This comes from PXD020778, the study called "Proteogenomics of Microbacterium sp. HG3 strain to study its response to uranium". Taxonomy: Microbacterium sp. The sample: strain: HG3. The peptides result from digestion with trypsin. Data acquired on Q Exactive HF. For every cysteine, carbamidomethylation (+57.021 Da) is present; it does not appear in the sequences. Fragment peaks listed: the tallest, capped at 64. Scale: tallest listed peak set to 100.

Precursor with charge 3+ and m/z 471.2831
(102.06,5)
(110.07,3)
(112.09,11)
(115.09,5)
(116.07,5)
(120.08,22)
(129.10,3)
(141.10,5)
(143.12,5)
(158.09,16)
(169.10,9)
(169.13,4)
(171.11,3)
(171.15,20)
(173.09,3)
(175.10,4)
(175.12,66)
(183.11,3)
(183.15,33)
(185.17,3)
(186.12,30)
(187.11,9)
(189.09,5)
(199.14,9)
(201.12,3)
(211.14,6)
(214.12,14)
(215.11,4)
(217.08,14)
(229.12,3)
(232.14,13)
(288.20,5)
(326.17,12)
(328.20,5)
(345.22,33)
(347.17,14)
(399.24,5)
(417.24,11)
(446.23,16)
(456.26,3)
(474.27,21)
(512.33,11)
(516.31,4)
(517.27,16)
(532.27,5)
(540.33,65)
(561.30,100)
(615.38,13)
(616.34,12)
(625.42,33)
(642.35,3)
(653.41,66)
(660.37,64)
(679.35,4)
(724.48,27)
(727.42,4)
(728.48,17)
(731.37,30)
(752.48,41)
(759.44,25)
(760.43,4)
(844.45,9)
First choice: IRVNGIVVSELGR [0.99]
Molecular formula: C61H110N20O18 | Mass error: -2.3 ppm | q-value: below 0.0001 | Stretches of unproven order: I1-G5
Fragment annotation:
(102.06,5) [imm E]
(110.07,3) [none]
(112.09,11) [imm R-17]
(115.09,5) [none]
(116.07,5) [none]
(120.08,22) [none]
(129.10,3) [none]
(141.10,5) [none]
(143.12,5) [internal GI-28]
(158.09,16) [y1-17]
(169.10,9) [internal VS-18]
(169.13,4) [none]
(171.11,3) [internal GI]
(171.15,20) [internal VV-28]
(173.09,3) [none]
(175.10,4) [none]
(175.12,66) [y1]
(183.11,3) [none]
(183.15,33) [none]
(185.17,3) [none]
(186.12,30) [internal VN-28]
(187.11,9) [internal VS]
(189.09,5) [internal SE-28]
(199.14,9) [internal VV]
(201.12,3) [none]
(211.14,6) [none]
(214.12,14) [internal VN]
(215.11,4) [y2-17]
(217.08,14) [internal SE]
(229.12,3) [none]
(232.14,13) [y2]
(288.20,5) [none]
(326.17,12) [none]
(328.20,5) [y3-17]
(345.22,33) [y3]
(347.17,14) [none]
(399.24,5) [none]
(417.24,11) [none]
(446.23,16) [none]
(456.26,3) [y4-18]
(474.27,21) [y4]
(512.33,11) [a5]
(516.31,4) [none]
(517.27,16) [none]
(532.27,5) [none]
(540.33,65) [b5]
(561.30,100) [y5]
(615.38,13) [none]
(616.34,12) [none]
(625.42,33) [a6]
(642.35,3) [y6-18]
(653.41,66) [b6]
(660.37,64) [y6]
(679.35,4) [none]
(724.48,27) [a7]
(727.42,4) [none]
(728.48,17) [none]
(731.37,30) [none]
(752.48,41) [b7]
(759.44,25) [y7]
(760.43,4) [none]
(844.45,9) [none]